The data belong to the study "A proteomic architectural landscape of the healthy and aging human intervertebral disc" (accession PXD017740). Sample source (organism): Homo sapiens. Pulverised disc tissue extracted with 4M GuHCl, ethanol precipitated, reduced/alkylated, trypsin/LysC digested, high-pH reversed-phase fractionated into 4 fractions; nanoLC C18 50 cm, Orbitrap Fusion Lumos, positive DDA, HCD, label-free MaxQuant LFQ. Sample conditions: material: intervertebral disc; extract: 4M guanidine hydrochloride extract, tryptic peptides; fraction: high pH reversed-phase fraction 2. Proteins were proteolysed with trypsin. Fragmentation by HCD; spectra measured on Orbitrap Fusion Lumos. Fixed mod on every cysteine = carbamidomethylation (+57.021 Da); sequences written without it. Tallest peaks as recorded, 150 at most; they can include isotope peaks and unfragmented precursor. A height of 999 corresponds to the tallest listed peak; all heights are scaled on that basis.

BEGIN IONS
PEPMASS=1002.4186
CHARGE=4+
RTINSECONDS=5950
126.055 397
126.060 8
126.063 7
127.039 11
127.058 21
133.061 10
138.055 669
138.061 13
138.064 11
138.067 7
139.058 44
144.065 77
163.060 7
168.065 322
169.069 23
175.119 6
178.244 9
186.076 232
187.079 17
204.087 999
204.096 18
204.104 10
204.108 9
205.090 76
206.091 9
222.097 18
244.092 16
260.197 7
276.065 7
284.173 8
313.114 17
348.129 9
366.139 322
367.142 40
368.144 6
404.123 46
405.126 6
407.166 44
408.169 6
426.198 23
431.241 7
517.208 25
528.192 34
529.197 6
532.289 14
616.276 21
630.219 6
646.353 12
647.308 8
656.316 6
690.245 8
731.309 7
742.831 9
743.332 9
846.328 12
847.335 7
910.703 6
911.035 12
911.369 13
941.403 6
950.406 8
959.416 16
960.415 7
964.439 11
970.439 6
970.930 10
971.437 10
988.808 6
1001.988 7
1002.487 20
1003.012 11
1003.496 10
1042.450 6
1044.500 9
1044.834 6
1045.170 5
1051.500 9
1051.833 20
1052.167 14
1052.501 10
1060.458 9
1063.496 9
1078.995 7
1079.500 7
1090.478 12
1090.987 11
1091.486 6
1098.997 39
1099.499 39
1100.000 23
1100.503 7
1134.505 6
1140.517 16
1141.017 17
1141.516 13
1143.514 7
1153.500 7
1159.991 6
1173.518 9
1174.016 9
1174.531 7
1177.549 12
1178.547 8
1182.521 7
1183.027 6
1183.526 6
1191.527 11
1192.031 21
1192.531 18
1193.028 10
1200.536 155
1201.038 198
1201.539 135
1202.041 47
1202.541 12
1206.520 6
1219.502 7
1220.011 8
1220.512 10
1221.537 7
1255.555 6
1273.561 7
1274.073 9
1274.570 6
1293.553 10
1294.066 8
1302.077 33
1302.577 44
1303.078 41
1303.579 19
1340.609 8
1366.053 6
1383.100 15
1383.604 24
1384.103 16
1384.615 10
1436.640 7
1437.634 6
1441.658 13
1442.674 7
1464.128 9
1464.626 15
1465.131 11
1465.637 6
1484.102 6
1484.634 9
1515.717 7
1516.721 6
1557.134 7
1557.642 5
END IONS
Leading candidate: DQCIVDDITYNVNDTFHK, glycosylated (about 1810 Da of glycan, composition uncertain)
Confidence: 90%
Identified fragments:
532.289: y4
244.092: b2
404.123: b3
517.208: b4
616.276: b5
846.328: b7
959.416: b8
138.055: oxonium HexNAc fragment
144.065: oxonium HexNAc fragment
168.065: oxonium HexNAc-2H2O
186.076: oxonium HexNAc-H2O
204.087: oxonium HexNAc
366.139: oxonium HexHexNAc
528.192: oxonium Hex2HexNAc
1098.997: Y0^2+
1200.536: Y1^2+
1302.077: Y2^2+
1383.100: Y3^2+
169.069: oxonium HexNAc-2H2O M+1
187.079: oxonium HexNAc-H2O M+1
367.142: oxonium HexHexNAc M+1
368.144: oxonium HexHexNAc M+2
405.126: b3 M+1
529.197: oxonium Hex2HexNAc M+1
847.335: b7 M+1
960.415: b8 M+1
1099.499: Y0^2+ M+1
1100.000: Y0^2+ M+2
1100.503: Y0^2+ M+3
1201.038: Y1^2+ M+1
1201.539: Y1^2+ M+2
1202.041: Y1^2+ M+3
1302.577: Y2^2+ M+1
1303.078: Y2^2+ M+2
1303.579: Y2^2+ M+3
1383.604: Y3^2+ M+1
1384.103: Y3^2+ M+2
1384.615: Y3^2+ M+3